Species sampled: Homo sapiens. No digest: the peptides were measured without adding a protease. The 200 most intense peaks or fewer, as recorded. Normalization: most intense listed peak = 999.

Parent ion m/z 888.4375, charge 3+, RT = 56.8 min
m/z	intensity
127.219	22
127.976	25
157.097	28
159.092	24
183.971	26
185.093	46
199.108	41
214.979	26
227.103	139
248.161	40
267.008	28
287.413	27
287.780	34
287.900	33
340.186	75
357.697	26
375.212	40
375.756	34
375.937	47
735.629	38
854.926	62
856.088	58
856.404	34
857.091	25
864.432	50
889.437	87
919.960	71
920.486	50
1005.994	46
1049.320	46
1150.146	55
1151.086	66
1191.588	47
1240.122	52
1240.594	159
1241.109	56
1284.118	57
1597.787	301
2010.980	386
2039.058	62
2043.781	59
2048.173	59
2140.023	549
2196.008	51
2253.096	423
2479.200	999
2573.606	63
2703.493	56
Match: PSPEIEGDLQPATHGSRFYFWTK
Chance of being right: 0.90
Could also be: nothing close
Mass error: +3.4 ppm
Explained intensity: 70%
Bond coverage: 9 of 22
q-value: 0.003
Ion assignments:
157.10	a2
159.09	imm. W
185.09	b2
199.11	int. PE-CO
227.10	int. PE
248.16	y2
340.19	int. PEI
854.93	y14-NH3(2+)
856.09	y22(3+)
919.96	y15(2+)
1005.99	y17(2+)
1191.59	y9
1240.12	y21(2+)
1597.79	y13
2010.98	y17
2140.02	y18
2253.10	y19
2479.20	y21